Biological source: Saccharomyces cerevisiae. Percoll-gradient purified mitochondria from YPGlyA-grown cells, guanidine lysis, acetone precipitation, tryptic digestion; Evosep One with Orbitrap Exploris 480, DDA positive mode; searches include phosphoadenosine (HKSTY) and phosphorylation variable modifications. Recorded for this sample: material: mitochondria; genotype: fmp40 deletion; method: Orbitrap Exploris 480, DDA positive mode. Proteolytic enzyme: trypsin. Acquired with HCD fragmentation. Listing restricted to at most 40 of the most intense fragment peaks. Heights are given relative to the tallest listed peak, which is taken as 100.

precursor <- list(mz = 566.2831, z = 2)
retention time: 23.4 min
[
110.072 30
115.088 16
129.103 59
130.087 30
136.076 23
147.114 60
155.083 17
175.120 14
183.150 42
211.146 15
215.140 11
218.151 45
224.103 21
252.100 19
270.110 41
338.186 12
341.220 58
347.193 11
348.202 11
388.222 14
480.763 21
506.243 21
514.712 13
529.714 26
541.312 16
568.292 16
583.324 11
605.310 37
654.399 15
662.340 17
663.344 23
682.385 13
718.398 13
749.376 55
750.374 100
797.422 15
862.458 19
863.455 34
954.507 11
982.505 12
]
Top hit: DGPLSTN[+0.9840]VEAK (good)
Chemical formula: C47H78N12O20; Calculated monoisotopic mass: 1130.5455 Da; Species: Saccharomyces cerevisiae; Measured neutral mass: 1130.552 Da
Peak annotations:
[
110.072 30 [unassigned]
115.088 16 [unassigned]
129.103 59 [y1-H2O]
130.087 30 [y1-NH3]
136.076 23 [unassigned]
147.114 60 [y1]
155.083 17 [unassigned]
175.120 14 [unassigned]
183.150 42 [unassigned]
211.146 15 [unassigned]
215.140 11 [unassigned]
218.151 45 [y2]
224.103 21 [unassigned]
252.100 19 [b3-H2O]
270.110 41 [b3]
338.186 12 [unassigned]
341.220 58 [unassigned]
347.193 11 [y3]
348.202 11 [unassigned]
388.222 14 [unassigned]
480.763 21 [unassigned]
506.243 21 [unassigned]
514.712 13 [unassigned]
529.714 26 [unassigned]
541.312 16 [unassigned]
568.292 16 [unassigned]
583.324 11 [unassigned]
605.310 37 [unassigned]
654.399 15 [unassigned]
662.340 17 [y6]
663.344 23 [unassigned]
682.385 13 [unassigned]
718.398 13 [unassigned]
749.376 55 [y7]
750.374 100 [unassigned]
797.422 15 [unassigned]
862.458 19 [y8]
863.455 34 [unassigned]
954.507 11 [unassigned]
982.505 12 [unassigned]
]